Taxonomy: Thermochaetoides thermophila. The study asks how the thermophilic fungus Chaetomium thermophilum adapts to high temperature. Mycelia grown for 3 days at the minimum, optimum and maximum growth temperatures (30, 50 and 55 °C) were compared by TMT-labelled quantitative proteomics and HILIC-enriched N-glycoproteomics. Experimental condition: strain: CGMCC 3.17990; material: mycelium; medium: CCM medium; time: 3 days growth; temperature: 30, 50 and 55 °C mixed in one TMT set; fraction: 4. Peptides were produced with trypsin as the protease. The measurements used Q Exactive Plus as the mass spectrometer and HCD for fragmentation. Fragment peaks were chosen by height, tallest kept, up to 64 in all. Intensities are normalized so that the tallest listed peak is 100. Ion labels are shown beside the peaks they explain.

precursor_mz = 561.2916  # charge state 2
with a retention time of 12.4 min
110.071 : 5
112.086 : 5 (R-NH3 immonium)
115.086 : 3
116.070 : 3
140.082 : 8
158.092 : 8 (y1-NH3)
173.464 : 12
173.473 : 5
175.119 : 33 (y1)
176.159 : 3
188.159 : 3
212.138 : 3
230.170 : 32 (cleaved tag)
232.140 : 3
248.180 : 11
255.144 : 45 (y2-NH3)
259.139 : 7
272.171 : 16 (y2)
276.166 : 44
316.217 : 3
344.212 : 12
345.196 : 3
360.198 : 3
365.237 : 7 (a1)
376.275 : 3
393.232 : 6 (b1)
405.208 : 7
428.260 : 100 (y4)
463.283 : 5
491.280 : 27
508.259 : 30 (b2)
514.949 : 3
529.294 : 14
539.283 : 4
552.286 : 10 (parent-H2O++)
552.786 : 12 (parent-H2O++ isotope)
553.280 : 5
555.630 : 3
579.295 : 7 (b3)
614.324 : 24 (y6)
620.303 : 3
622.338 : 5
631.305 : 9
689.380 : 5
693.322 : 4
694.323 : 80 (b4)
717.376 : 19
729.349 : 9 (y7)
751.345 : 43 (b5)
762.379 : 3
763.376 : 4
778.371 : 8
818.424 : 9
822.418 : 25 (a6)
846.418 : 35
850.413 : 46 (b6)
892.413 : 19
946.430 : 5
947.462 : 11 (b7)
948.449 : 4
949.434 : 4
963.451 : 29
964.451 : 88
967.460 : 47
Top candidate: (+229.16)-YDADGVPR (0.99)
Calculated monoisotopic mass: 1120.5716 Da
Error: -2.6 ppm
Matched intensity: 52%
Bond coverage: 7 of 7
Source protein: GB1/RHD3-type G domain-containing protein (SEY1, G0RYQ1)
Residues: 619-626
Protein's organism: Chaetomium thermophilum
Neutral mass: 1120.569 Da